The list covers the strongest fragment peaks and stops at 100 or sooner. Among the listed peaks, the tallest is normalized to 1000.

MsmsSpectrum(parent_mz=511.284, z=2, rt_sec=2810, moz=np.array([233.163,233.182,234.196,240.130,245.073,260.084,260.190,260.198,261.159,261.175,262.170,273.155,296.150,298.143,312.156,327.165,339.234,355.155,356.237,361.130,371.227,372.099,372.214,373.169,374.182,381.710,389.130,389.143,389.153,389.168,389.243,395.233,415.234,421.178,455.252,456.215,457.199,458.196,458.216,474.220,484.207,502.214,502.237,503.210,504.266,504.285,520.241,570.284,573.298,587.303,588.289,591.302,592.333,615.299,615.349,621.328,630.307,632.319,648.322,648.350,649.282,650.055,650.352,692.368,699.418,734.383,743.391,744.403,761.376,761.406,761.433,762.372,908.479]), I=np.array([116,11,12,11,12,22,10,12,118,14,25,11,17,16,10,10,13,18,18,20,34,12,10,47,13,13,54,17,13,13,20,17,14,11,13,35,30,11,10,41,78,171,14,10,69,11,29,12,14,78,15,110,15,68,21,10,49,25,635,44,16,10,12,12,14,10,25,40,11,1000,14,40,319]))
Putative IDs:
1. LFLGSDELK (prob. 99%)
Order taken from the database: L8-K9
Annotated peaks: 233.163 is a2; 260.198 is y2; 261.159 is b2; 296.150 is y5 2+; 356.237 is b3-H2O; 371.227 is y3-H2O; 372.214 is y3-NH3; 389.130 is internal-GSDE; 389.243 is y3; 504.266 is y4; 573.298 is y5-H2O; 591.302 is y5; 630.307 is y6-H2O; 648.322 is y6; 743.391 is y7-H2O; 761.406 is y7; 762.372 is b7; 908.479 is y8

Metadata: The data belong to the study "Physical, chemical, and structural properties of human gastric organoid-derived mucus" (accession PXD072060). The study's record names Homo sapiens and Sus scrofa domesticus. The protease here was trypsin. Measured on Bruker Daltonics timsTOF series.